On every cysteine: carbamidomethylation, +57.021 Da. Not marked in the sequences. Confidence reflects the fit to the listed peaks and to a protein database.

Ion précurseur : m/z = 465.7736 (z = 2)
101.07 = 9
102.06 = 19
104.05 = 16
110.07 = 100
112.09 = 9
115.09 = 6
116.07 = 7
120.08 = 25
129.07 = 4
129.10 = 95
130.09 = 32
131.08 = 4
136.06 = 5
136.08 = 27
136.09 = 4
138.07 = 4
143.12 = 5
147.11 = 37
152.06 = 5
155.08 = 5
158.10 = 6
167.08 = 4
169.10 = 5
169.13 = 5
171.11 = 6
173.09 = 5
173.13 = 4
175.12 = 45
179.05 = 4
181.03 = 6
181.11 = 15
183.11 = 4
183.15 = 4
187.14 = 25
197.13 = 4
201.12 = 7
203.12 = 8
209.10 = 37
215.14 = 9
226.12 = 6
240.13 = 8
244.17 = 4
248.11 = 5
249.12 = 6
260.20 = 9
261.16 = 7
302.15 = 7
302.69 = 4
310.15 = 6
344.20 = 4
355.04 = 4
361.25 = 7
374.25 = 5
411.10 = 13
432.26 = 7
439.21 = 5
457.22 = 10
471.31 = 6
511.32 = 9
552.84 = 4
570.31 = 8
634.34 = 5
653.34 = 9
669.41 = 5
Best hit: HATFLTLK [99%]
Formula: C44H71N11O11
Mass error: -0.9 ppm
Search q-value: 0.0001
Taxon: Neurospora crassa
Precursor neutral mass: 929.533 Da
Order not fixed by the main ion series: H1-A2
Peak identities:
| m/z | ion |
|---|---|
| 110.07 | H immonium |
| 120.08 | F immonium |
| 129.10 | y1-18 |
| 130.09 | y1-17 |
| 147.11 | y1 |
| 181.11 | a2 |
| 209.10 | b2 |
| 260.20 | y2 |
| 302.69 | y5-17^2 |
| 310.15 | b3 |
| 361.25 | y3 |
| 439.21 | b4-18 |
| 457.22 | b4 |
| 570.31 | b5 |
| 653.34 | b6-18 |

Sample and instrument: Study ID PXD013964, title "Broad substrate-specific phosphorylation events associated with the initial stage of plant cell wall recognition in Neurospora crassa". The sample was sourced from Neurospora crassa. The digestion used trypsin. Note that the instrument was Q Exactive.